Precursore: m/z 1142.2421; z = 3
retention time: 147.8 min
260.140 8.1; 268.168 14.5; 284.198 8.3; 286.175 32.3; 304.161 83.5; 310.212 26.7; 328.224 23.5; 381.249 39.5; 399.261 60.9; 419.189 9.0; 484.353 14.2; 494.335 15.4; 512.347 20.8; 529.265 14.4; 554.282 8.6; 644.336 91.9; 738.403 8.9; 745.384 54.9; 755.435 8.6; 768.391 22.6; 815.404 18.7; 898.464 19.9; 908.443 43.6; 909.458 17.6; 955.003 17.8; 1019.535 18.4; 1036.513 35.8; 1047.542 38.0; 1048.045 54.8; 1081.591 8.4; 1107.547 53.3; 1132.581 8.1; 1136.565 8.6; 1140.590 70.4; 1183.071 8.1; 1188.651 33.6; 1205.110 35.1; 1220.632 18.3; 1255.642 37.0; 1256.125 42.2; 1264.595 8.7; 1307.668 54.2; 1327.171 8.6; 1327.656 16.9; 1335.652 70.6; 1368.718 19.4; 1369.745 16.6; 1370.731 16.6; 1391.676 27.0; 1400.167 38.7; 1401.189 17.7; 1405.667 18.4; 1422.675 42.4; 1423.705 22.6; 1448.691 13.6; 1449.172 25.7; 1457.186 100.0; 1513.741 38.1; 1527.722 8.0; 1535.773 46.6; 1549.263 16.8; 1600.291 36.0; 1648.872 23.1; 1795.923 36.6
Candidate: LLTALNEC(+57.02)TEWGQIFILDSLAQYTPKDER
How sure: 0.99
Also possible: none close
Formula: C153H238N38O49S; Matched intensity: 80%; Bond coverage: 23 of 28; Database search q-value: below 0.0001; Protein match: AP complex subunit beta (NEMVEDRAFT_v1g190491, A7SJK8); Protein positions: 208-236; Measured neutral mass: 3423.704 Da; Order not shown by the fragments: L1-T3, G12-Q13, P25-K26, E28-R29
Peak labels:
260.140 8.1 "none"; 268.168 14.5 "int. LTA-H2O"; 284.198 8.3 "none"; 286.175 32.3 "int. LTA"; 304.161 83.5 "y2"; 310.212 26.7 "b3-H2O"; 328.224 23.5 "b3"; 381.249 39.5 "b4-H2O"; 399.261 60.9 "b4"; 419.189 9.0 "y3"; 484.353 14.2 "a5"; 494.335 15.4 "b5-H2O"; 512.347 20.8 "b5"; 529.265 14.4 "y4-H2O"; 554.282 8.6 "y9^2"; 644.336 91.9 "y5"; 738.403 8.9 "b7-NH3"; 745.384 54.9 "y6"; 755.435 8.6 "b7"; 768.391 22.6 "y13^2"; 815.404 18.7 "none"; 898.464 19.9 "y15^2"; 908.443 43.6 "y7"; 909.458 17.6 "none"; 955.003 17.8 "y16^2"; 1019.535 18.4 "none"; 1036.513 35.8 "y8"; 1047.542 38.0 "y18^2"; 1048.045 54.8 "y18^2+i"; 1081.591 8.4 "none"; 1107.547 53.3 "y9"; 1132.581 8.1 "none"; 1136.565 8.6 "prec-NH3^3"; 1140.590 70.4 "y19^2"; 1183.071 8.1 "none"; 1188.651 33.6 "none"; 1205.110 35.1 "y20^2"; 1220.632 18.3 "y10"; 1255.642 37.0 "y21^2"; 1256.125 42.2 "none"; 1264.595 8.7 "none"; 1307.668 54.2 "y11"; 1327.171 8.6 "none"; 1327.656 16.9 "none"; 1335.652 70.6 "y22^2"; 1368.718 19.4 "none"; 1369.745 16.6 "none"; 1370.731 16.6 "none"; 1391.676 27.0 "y23-NH3^2"; 1400.167 38.7 "y23^2"; 1401.189 17.7 "none"; 1405.667 18.4 "y12-NH3"; 1422.675 42.4 "y12"; 1423.705 22.6 "none"; 1448.691 13.6 "y24-NH3^2"; 1449.172 25.7 "none"; 1457.186 100.0 "y24^2"; 1513.741 38.1 "y25^2"; 1527.722 8.0 "none"; 1535.773 46.6 "y13"; 1549.263 16.8 "y26^2"; 1600.291 36.0 "none"; 1648.872 23.1 "y14"; 1795.923 36.6 "y15"

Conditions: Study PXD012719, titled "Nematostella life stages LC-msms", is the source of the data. The sample analysed here came from Nematostella vectensis. Cleaved with trypsin. Instrument used: Q Exactive. Fragmentation used: HCD.